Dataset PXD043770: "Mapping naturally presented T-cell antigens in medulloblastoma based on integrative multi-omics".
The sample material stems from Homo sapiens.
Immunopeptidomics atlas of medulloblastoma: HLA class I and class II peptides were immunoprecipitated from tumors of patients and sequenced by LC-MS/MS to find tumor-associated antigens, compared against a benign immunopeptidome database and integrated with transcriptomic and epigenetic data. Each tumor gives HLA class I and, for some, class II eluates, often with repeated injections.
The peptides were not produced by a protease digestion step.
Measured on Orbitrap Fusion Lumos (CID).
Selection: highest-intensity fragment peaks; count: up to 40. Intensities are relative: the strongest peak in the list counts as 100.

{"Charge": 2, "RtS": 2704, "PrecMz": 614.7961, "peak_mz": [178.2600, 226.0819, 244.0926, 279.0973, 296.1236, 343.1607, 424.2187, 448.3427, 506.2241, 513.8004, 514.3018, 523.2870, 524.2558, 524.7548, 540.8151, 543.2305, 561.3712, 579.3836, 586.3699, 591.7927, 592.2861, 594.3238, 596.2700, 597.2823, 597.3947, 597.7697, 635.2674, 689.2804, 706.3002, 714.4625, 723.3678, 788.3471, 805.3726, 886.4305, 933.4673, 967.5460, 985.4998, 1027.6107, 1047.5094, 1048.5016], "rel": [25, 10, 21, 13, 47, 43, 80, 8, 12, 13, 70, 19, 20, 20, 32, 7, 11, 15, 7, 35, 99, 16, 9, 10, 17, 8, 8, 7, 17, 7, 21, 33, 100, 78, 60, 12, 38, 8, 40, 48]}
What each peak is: y2 (296.1236) | y3 (424.2187) | y4 (523.2870) | y5 (594.3238) | y6 (723.3678) | y7 (886.4305) | y8 (985.4998) | b2 (244.0926) | b3 (343.1607) | b4 (506.2241) | b5 (635.2674) | b6 (706.3002) | b7 (805.3726) | b8 (933.4673) | b9 (1047.5094) | b9++ (524.2558) | y2-NH3 (279.0973) | b2-H2O (226.0819) | b6-NH3 (689.2804) | b7-NH3 (788.3471) | b9++ M+1 (524.7548)
Ranking: {"NEVYEAVKNY": 0.99}
Modifications: none
Calculated monoisotopic mass: 1227.5772 Da
Precursor error: +0.4 ppm
Explained intensity: 61%
Cleavages seen: 8 of 9
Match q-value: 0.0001
Protein: Protein polybromo-1 (PBRM1, Q86U86)
Organism: Homo sapiens